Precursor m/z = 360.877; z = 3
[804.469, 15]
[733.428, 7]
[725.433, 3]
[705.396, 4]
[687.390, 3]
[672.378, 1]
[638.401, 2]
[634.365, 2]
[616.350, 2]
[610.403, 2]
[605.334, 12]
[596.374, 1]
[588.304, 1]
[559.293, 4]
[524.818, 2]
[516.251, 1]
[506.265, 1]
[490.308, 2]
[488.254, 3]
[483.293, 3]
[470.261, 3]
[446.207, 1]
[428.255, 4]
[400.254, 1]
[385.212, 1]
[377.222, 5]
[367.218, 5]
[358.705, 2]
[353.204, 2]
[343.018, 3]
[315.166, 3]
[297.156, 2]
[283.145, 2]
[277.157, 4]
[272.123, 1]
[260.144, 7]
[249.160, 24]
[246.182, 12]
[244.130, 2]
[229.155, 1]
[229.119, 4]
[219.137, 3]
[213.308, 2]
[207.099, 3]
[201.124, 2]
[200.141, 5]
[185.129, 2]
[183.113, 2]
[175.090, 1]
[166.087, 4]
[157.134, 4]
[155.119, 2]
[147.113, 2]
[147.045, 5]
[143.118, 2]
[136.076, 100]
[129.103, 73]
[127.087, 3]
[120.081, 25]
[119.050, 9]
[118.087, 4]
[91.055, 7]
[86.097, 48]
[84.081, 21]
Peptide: YIAKDLMKV
Reliability: 0.99
Chemical formula: C50H85N11O13S
Bond coverage: 7 of 8
Source protein: HEAT repeat-containing protein 1 (HEATR1, Q9H583)
Position in protein: 1013-1021
Annotation:
136.08  immonium Y
86.10  immonium L/I
249.16  a_2+
84.08  immonium K-NH3
804.47  y_7+
246.18  y_2+
605.33  y_5+
733.43  y_6+
260.14  int(MK)
367.22  y_6++
377.22  y_3+
200.14  int(AK)
157.13  int(IA-CO)
229.12  int(DL)
118.09  y_1+
277.16  b_2+
315.17  int(AKD)
488.25  int(KDLM)
185.13  int(IA)
244.13  int(KD)
358.71  y_6-NH3++
201.12  int(DL-CO)
490.31  y_4+
588.30  y_5-NH3+
229.16  y_2-NH3+

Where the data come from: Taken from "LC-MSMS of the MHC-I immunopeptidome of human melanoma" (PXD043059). Organism(s): Homo sapiens. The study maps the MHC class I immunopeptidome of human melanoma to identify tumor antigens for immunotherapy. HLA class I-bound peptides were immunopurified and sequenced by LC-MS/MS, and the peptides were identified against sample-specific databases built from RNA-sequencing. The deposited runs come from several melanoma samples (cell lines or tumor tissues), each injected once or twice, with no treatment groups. No protease was used to prepare these peptides. These spectra were measured on orbitrap.